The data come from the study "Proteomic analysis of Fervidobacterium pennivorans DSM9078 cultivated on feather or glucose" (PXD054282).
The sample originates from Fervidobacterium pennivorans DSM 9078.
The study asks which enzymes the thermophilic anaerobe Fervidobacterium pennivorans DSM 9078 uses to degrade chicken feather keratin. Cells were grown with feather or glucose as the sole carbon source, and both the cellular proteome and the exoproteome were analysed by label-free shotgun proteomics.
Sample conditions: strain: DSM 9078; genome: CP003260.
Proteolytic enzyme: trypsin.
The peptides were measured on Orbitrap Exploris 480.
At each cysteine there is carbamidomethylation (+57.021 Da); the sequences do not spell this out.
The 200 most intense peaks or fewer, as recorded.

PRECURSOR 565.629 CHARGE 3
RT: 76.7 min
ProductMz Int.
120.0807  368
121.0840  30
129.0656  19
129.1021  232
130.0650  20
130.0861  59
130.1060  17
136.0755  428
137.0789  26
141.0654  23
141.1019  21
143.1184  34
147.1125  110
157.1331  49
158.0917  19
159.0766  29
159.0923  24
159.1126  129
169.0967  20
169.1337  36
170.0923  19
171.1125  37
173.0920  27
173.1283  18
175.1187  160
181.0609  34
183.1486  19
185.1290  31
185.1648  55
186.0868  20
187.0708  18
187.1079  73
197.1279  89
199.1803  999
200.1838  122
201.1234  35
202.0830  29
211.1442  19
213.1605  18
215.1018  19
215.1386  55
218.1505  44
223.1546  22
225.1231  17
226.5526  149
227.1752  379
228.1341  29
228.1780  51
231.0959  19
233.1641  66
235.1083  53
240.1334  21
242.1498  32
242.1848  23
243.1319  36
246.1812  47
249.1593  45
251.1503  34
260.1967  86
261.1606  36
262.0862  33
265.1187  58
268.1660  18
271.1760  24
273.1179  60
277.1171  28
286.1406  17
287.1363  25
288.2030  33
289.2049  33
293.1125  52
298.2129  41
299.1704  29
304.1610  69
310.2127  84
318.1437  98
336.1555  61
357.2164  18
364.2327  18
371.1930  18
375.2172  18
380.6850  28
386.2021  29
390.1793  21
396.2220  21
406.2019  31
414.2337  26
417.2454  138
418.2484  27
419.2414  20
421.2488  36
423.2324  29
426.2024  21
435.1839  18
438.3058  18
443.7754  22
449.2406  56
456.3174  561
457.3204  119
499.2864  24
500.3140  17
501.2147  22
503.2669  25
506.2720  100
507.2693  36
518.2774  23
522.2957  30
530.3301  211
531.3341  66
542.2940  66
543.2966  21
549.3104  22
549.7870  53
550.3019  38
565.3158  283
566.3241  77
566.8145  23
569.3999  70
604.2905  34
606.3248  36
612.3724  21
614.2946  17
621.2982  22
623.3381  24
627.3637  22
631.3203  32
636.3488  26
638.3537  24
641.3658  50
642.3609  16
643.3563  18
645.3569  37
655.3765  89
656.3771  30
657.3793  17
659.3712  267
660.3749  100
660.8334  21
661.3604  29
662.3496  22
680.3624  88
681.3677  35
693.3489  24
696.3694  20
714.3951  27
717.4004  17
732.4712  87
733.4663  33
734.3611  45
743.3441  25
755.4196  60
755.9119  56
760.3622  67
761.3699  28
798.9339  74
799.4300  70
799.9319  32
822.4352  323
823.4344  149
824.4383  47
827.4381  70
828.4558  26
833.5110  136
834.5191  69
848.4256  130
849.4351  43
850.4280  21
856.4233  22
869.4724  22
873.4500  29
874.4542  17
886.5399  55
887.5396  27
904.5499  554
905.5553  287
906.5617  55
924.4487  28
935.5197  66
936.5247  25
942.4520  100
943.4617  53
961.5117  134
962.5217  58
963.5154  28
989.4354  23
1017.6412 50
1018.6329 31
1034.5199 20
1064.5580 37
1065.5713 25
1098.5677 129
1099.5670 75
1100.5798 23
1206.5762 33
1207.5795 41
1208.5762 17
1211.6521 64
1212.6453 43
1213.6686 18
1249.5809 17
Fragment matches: y1+ (175.12); y2+ (304.16); y3+ (417.25); y4+ (530.33); y5+ (659.37); y6+ (822.44); y7+ (935.52); y8+ (1064.56); y11++ (717.40); b2+ (262.09); b3+ (390.18); b4+ (503.27); b5+ (631.32); b6+ (760.36); b6++ (380.69); b7+ (873.45); b11++ (696.37); y1-NH3+ (158.09); y2-NH3+ (287.14); y5-H2O+ (641.37); b4-H2O++ (243.13); b5-NH3+ (614.29); b6-NH3+ (743.34); b7-NH3+ (856.42); LQE internal (371.19); KLQE internal (499.29); Y immonium (136.08); Y immonium M+1 (137.08); y3+ M+1 (418.25); y4+ M+1 (531.33); y5+ M+1 (660.37); b6+ M+1 (761.37); y6+ M+1 (823.43); y6+ M+2 (824.44); b7+ M+1 (874.45); y7+ M+1 (936.52)
Shortlist:
#1 NM[Oxidation]KLQELYELIER, high
Modifications: oxidation on M2; Explained intensity: 21%; Bonds covered: 11 of 12; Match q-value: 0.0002; Protein: Dipeptidyl aminopeptidase/acylaminoacyl peptidase (Ferpe_1527, H9UDK2); Order not shown by the fragments: N1-M2
Probably mixed in: GEKVQLVDFGTFEVK [z=3] - y1+ (147.11); b2+ (187.07); y2+ (246.18); b4+ (414.23); b5+ (542.29); y5+ (623.34); b6+ (655.38); y6+ (680.36); b8+ (869.47); y8+ (942.45)